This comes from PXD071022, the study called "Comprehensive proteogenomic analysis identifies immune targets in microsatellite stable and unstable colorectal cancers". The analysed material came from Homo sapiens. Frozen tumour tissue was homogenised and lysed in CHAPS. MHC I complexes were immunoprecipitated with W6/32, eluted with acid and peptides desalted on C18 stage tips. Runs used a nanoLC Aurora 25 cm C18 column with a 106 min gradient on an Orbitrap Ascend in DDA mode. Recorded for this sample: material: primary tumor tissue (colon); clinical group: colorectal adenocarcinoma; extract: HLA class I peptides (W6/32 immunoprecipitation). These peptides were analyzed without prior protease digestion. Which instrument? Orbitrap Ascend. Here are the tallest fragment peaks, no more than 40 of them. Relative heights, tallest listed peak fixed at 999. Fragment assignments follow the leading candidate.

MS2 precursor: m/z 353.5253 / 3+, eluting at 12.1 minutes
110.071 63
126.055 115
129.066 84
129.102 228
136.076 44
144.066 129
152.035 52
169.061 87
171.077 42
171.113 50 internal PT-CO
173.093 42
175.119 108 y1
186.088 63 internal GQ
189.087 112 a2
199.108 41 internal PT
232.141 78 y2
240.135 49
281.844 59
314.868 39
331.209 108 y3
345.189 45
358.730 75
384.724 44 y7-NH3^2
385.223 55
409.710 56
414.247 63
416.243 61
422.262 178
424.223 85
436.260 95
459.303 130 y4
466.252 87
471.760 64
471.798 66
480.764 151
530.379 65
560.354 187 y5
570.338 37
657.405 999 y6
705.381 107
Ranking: {"DTGQPTKVGR": "99%"}
Modifications: none | Elemental formula: C43H75N15O16 | Calculated mass: 1057.5516 Da | Error: +2.3 ppm | Cleavages seen: 6 of 9 | Taxon: Homo sapiens | Order not fixed by the main ion series: D1-Q4